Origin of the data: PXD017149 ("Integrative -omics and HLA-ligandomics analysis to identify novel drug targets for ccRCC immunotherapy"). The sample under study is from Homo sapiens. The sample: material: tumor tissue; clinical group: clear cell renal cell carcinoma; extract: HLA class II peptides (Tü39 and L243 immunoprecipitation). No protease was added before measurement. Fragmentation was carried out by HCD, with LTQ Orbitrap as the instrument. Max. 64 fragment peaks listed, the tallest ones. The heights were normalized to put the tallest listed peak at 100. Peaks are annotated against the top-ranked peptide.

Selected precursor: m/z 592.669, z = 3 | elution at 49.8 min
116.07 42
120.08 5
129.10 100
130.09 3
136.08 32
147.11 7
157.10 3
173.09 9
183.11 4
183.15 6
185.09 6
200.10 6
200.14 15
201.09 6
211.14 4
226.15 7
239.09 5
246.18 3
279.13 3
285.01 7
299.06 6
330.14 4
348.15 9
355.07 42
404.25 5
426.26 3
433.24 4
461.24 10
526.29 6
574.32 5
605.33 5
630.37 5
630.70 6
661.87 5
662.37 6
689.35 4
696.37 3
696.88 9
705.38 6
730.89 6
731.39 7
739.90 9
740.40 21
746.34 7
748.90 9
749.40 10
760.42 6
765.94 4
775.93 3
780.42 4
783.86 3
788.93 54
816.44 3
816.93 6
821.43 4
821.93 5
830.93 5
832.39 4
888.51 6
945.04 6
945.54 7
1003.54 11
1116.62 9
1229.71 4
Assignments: 147.11 (y1 +K); 246.18 (y2 +V); 404.25 (y4 +SA); 760.42 (y7 +NLE); 888.51 (y8 +K); 1003.54 (y9 +D); 1116.62 (y10 +I); 1229.71 (y11 +L); 696.88 (y12 2+ +Y); 740.40 (y13 2+ +S); 788.93 (y14 2+ +P); 526.29 (y14 3+); 200.14 (b2 +AK); 129.10 (y1-H2O); 130.09 (y1-NH3); 731.39 (y13-H2O 2+); 780.42 (y14-NH3 2+); 183.11 (b2-NH3); 330.14 (int. PSY-H2O); 348.15 (int. PSY); 461.24 (int. PSYL); 574.32 (int. PSYLI); 689.35 (int. PSYLID); 136.08 (immonium Y)
What it could be:
* AKPSYLIDKNLESAVK [0.99]
Modifications: none
Chemical formula: C80H134N20O25
Calculated monoisotopic mass: 1774.9829 Da
Backbone bonds with an ion: 11 of 15
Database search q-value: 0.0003
Protein's organism: Homo sapiens
Observed mass: 1774.985 Da
Stretches of unproven order: A1-K2, N10-E12, S13-A14